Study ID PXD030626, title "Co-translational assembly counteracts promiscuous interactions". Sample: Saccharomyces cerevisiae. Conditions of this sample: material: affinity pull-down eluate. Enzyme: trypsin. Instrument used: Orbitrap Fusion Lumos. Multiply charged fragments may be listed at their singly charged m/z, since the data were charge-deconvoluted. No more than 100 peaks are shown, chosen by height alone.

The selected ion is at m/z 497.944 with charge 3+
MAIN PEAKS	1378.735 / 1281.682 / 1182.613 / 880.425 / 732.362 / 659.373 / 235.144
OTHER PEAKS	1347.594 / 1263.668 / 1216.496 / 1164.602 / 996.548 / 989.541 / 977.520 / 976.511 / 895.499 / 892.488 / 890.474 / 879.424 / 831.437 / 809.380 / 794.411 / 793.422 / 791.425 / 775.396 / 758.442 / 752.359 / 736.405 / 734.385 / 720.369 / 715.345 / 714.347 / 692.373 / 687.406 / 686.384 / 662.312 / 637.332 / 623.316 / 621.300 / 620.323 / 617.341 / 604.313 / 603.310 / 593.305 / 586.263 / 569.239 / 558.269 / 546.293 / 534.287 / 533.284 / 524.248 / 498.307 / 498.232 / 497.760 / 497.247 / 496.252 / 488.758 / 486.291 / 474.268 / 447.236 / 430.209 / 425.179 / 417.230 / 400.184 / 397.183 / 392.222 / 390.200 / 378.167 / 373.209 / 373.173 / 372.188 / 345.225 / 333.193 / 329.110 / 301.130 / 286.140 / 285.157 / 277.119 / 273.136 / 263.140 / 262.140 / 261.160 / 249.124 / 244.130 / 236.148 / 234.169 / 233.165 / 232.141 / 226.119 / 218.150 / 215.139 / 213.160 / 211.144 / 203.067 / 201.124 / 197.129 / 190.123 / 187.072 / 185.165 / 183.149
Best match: LPVGETHVLGVQDK, almost certain, 99%
Modifications: none
Explained intensity: 30%
Bonds covered: 10 of 13
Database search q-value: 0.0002
Source protein: Transcription initiation factor TFIID subunit 1 (TAF1, P46677)
Protein's organism: Saccharomyces cerevisiae
Observed mass: 1490.810 Da
Order not shown by the fragments: G4-E5, G10-V11, D13-K14
Peak labels: y_13 (1378.74), y_11 (1182.61), y_12 (1281.68), y_6 (659.37), internal PVGETH (621.30), y_5 (546.29), y_7 (758.44), y_8 (895.50), y_9 (996.55), internal GVQD (400.18), a_2 (183.15), y_2 (262.14), y_3 (390.20), internal VGE (286.14), y_11-H2O (1164.60), b_2 (211.14), y_3-NH3 (373.17), y_3-H2O (372.19), b_7 (734.39), y_12-H2O (1263.67), internal GVQ (285.16), internal GETH (425.18), b_8^2 (417.23), y_2-H2O (244.13)